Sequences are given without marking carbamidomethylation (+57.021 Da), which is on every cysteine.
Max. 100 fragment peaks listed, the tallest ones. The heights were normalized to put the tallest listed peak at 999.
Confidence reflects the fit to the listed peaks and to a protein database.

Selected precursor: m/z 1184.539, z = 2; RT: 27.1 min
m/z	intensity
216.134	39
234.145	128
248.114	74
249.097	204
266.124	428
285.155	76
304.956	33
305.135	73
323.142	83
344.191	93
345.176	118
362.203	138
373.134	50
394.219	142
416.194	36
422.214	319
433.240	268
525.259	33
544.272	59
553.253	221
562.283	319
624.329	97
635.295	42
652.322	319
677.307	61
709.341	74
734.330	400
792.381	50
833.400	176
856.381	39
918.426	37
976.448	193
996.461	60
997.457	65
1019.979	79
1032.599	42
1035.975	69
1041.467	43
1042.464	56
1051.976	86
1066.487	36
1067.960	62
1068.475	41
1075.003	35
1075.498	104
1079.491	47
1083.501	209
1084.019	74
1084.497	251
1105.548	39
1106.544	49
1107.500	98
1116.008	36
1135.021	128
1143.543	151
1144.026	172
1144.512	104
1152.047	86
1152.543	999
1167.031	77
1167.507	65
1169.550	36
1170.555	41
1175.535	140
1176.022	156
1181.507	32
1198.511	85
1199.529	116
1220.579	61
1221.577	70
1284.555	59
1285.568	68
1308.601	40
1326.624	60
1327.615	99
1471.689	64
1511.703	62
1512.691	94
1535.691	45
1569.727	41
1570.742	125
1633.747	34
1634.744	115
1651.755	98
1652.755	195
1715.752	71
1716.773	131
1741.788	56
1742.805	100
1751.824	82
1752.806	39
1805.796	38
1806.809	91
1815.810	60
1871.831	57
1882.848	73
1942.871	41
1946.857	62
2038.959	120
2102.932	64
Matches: {"HQGVMVGM(ox)GQ(deam)KDSYVGDEAQSK": 0.75, "HQGVMVGM(ox)GQKDSYVGDEAQSK via the M+1 peak": 0.15}
The extra dalton could be deamidation or an isotope peak.
Measured neutral mass: 2367.063 Da
Assigned peaks (top candidate): {"216.13": "y2-H2O", "234.15": "y2", "248.11": "b2-H2O", "249.10": "b2-NH3", "266.12": "b2", "285.16": "internal QGV", "305.14": "b3-H2O", "323.14": "b3", "344.19": "y3-H2O", "345.18": "y3-NH3", "362.20": "y3", "373.13": "internal GDEA", "394.22": "a4", "416.19": "internal QGVM", "422.21": "b4", "433.24": "y4", "525.26": "a5", "544.27": "y5-H2O", "553.25": "b5", "562.28": "y5", "624.33": "a6", "635.30": "b6-NH3", "652.32": "b6", "677.31": "y6", "709.34": "b7", "734.33": "y7", "792.38": "b8-CH4SO", "833.40": "y8", "856.38": "b8", "996.46": "y9", "997.46": "y9 13C", "1019.98": "y20-CH4SO++", "1042.46": "b10", "1051.98": "y20++", "1066.49": "y10-NH3", "1067.96": "b20++", "1083.50": "y10", "1084.50": "y10 13C", "1106.54": "b11-CH4SO", "1107.50": "y21-NH3++", "1116.01": "y21++", "1152.54": "b11-H2O", "1170.56": "b11", "1175.54": "precursor-H2O++", "1176.02": "precursor-NH3++", "1181.51": "y11-NH3", "1198.51": "y11", "1285.57": "b12", "1308.60": "y12-H2O", "1326.62": "y12", "1512.69": "y14", "1535.69": "b14", "1570.74": "b15-CH4SO", "1634.74": "b15", "1806.81": "b17", "1815.81": "y17", "1871.83": "b18-CH4SO", "1882.85": "y18-CH4SO", "1942.87": "b19-CH4SO", "1946.86": "y18", "2102.93": "y20"}

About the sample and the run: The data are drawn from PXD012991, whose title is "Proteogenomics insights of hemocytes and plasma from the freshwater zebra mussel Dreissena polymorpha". Sample from Dreissena polymorpha. Proteolytic enzyme: trypsin. MS/MS acquired on Q Exactive.